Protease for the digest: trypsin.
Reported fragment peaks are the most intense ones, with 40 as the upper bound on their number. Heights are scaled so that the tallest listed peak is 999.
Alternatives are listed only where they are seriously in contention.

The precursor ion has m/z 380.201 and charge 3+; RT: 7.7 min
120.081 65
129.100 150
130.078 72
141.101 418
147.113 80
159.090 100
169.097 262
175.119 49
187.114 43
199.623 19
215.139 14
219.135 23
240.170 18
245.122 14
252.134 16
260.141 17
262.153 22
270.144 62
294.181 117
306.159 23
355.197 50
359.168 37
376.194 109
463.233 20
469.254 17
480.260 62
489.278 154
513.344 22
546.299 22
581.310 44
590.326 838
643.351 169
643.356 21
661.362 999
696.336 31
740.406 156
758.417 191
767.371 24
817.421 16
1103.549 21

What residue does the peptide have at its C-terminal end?
Lysine, K.

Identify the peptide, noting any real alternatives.
KKDADTWFK - 0.99

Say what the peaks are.
| m/z | ion |
|---|---|
| 129.100 | b2++ |
| 294.181 | y2+ |
| 159.090 | imm W |
| 147.113 | y1+ |
| 120.081 | imm F |
| 480.260 | y3+ |
| 355.197 | b3-NH3+ |
| 581.310 | y4+ |
| 696.336 | y5+ |
| 767.371 | y6+ |
| 463.233 | y3-NH3+ |
| 240.170 | b2-NH3+ |

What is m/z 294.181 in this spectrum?
m/z 294.181 = y2+; the last 2 residues (FK), charge 1+.

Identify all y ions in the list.
y1, y2, y3, y4, y5 and y6.

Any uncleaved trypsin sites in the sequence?
Total missed: 2 (after K1 and K2).

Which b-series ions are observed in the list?
b2.